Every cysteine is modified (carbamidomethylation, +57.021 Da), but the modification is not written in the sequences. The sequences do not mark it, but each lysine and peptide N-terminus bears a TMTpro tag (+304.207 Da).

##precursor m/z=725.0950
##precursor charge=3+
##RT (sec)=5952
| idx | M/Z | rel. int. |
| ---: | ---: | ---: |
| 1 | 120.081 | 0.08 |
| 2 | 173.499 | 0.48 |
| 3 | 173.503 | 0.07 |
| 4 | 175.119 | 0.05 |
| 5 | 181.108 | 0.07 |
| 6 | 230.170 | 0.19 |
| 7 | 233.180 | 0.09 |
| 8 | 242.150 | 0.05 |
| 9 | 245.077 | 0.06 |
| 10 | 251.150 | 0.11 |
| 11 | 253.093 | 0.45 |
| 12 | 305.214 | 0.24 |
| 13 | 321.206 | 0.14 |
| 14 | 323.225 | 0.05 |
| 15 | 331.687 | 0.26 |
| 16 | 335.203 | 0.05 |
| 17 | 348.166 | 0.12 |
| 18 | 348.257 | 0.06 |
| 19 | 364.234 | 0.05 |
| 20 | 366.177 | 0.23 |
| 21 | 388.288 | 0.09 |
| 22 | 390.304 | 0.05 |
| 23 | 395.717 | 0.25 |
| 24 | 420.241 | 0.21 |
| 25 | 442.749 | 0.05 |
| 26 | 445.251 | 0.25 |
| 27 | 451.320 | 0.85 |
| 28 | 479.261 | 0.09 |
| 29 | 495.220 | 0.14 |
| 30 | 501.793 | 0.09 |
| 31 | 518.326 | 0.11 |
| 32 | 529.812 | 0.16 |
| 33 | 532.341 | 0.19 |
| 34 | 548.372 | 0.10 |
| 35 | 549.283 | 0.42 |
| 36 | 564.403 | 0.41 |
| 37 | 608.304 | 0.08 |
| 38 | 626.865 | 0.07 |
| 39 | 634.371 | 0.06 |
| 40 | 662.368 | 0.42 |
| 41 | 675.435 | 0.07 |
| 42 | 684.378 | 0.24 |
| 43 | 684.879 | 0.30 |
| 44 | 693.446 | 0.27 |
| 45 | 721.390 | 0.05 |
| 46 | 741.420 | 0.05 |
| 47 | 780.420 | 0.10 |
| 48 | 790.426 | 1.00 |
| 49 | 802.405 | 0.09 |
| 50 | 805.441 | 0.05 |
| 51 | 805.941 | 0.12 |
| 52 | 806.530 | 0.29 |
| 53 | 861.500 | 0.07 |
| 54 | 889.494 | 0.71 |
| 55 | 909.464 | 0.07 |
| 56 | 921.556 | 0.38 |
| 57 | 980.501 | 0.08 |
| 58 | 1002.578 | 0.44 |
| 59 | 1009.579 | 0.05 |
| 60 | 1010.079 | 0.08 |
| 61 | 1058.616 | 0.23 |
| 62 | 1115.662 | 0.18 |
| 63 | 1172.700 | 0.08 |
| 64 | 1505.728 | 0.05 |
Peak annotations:
ion	m/z
int(LQ)	242.150
int(LH)	251.150
int(HD)	253.093
tag ion	305.214
int(LLH)	364.234
int(LHD)	366.177
b(1)	420.241
y(1)	451.320
int(LLHD)	479.261
int(HDLE)	495.220
y(6)(2+)	529.812
b(2)	549.283
y(2)	564.403
b(8)(2+)	626.865
a(3)	634.371
b(3)	662.368
y(3)-H2O	675.435
b(9)(2+)	684.378
b(9)(2+) iso1	684.879
y(3)	693.446
b(4)	790.426
b(11)(2+)	805.441
y(4)	806.530
a(5)	861.500
b(5)	889.494
y(5)	921.556
b(6)	1002.578
y(6)	1058.616
b(7)	1115.662
Likeliest peptide: DELQVLLHDLELK
Estimated probability: 99%
Mods: only the fixed ones; Matched intensity: 68%; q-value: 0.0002; Precursor neutral mass: 2172.263 Da; Stretches of unproven order: none

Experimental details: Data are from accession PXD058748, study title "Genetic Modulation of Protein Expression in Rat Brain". The sample material stems from Rattus norvegicus. Experimental condition: material: whole brain. The protease here was trypsin. The instrument in this experiment was Orbitrap Fusion; ions were fragmented by HCD.